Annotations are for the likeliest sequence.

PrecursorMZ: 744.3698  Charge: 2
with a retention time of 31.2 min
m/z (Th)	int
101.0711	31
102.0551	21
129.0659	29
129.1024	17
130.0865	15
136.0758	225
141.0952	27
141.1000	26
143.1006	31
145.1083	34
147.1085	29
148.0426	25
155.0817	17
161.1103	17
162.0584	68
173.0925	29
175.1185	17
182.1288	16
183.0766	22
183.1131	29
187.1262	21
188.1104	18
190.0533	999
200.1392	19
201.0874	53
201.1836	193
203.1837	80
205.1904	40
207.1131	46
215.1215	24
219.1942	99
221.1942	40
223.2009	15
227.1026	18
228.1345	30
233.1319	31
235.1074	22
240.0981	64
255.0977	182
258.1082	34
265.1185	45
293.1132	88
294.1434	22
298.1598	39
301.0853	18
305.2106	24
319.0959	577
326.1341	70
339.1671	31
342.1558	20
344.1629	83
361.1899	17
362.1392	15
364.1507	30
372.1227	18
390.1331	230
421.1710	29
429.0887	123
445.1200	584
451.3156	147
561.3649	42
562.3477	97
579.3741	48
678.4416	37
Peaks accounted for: {"b1": 190.0533, "b2": 319.0959, "b3": 390.1331, "Y immonium": 136.0758, "b2-CH4SO": 255.0977, "y1": 451.3156, "y2-NH3": 562.3477, "YE internal": 293.1132, "b3-CH4SO": 326.1341, "a1": 162.0584, "EQ-H2O internal": 240.0981, "EA internal": 201.0874, "y2": 579.3741, "AY-CO internal": 207.1131, "YE-CO internal": 265.1185, "y2-H2O": 561.3649, "y3": 678.4416, "EQ internal": 258.1082, "Q immonium": 101.0711, "EAY internal": 364.1507, "QV internal": 228.1345, "EA-CO internal": 173.0925, "YEQ internal": 421.1710, "whole tag": 305.2106, "EA-H2O internal": 183.0766, "AY internal": 235.1074, "E immonium": 102.0551, "QV-CO internal": 200.1392, "b3-H2O": 372.1227, "b2-H2O": 301.0853, "a3": 362.1392}
Ranked matches: {"(ac)-M(ox)EAYEQVQK(itraq8)": "firm, 99%"}
Error: -2.0 ppm
Bond coverage: 6 of 8
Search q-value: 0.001
Measured neutral mass: 1486.725 Da
Residues the ladder does not order: Y4-Q6

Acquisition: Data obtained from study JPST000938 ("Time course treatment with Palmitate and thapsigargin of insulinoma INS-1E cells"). Organism: Rattus rattus. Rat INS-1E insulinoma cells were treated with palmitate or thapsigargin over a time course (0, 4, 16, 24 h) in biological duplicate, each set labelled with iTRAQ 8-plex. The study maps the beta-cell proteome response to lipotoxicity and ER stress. Experimental condition: material: INS-1E insulinoma cells; strain: INS-1E. Proteins were digested with trypsin. Spectra were recorded on LTQ Orbitrap Velos using HCD fragmentation.